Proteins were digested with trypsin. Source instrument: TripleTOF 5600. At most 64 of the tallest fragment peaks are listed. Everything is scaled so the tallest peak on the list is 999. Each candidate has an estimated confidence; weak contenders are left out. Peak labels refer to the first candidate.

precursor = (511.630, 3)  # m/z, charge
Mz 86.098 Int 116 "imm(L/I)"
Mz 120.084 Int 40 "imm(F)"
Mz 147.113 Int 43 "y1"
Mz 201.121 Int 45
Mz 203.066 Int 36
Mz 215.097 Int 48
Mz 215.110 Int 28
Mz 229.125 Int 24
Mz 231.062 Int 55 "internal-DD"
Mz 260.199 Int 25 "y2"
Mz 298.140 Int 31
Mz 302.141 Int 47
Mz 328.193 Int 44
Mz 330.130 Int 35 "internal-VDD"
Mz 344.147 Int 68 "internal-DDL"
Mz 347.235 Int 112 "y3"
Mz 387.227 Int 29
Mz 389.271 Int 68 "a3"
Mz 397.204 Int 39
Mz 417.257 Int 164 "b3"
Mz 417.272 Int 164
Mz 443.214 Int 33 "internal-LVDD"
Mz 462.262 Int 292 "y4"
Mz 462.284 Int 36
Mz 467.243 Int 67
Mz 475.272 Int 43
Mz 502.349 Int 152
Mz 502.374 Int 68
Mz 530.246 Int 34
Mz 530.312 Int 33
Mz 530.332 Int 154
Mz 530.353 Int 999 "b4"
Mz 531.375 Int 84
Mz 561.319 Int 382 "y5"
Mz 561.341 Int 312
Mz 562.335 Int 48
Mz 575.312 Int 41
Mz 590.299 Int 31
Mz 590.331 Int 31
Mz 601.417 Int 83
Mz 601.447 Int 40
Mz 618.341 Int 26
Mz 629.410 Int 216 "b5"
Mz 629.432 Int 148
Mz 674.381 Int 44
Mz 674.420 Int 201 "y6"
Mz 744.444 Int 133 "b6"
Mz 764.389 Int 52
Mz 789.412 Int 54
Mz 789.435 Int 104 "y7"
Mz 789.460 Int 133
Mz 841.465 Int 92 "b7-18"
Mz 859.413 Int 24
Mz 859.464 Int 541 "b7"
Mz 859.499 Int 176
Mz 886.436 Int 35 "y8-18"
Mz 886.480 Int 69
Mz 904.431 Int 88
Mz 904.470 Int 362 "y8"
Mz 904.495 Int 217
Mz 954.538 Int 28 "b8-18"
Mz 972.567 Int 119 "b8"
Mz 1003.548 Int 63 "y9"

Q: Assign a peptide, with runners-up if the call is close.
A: RLFLVDDLVDSLK (high, 99%)

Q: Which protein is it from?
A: Reticulon-4 (RTN4, Q9NQC3), residues 1108 to 1120.